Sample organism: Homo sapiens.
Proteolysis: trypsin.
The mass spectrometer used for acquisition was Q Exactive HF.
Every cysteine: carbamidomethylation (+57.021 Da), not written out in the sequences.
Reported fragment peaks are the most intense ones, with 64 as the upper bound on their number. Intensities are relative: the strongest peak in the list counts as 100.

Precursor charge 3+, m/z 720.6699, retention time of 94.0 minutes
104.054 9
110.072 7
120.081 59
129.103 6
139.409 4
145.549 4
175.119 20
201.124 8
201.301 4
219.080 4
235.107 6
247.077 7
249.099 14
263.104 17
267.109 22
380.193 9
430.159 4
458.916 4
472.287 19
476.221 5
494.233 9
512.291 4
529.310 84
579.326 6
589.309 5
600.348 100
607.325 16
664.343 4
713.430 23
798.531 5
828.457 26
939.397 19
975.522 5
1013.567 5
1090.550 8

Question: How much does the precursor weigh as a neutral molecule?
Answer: 2158.988 Da. Working: subtract the proton mass 1.00728 from the m/z, then multiply by 3.

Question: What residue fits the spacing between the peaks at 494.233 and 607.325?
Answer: The gap comes to 113.092. The residue that fits is leucine or isoleucine (L/I), residue mass 113.084.

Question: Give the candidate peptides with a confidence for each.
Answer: EHINLGCDMDFDIAGPSIR
ID confidence: very high

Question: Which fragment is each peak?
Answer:
104.05,Imm-M
110.07,Imm-H
120.08,Imm-F
175.12,y1
201.12,internal SI
219.08,internal DM-CO
235.11,internal DF-CO
247.08,internal DM
249.10,b2-H2O
263.10,internal DF
267.11,b2
380.19,b3
472.29,y4
476.22,b4-H2O
494.23,b4
529.31,y5
579.33,a5
589.31,b5-H2O
600.35,y6
607.33,b5
664.34,b6
713.43,y7
828.46,y8
939.40,b8
975.52,y9
1090.55,y10

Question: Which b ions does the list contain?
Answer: b2, b3, b4, b5, b6 and b8.

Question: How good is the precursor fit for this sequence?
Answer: The calculated m/z comes out at 720.6665, for an error of +4.8 ppm.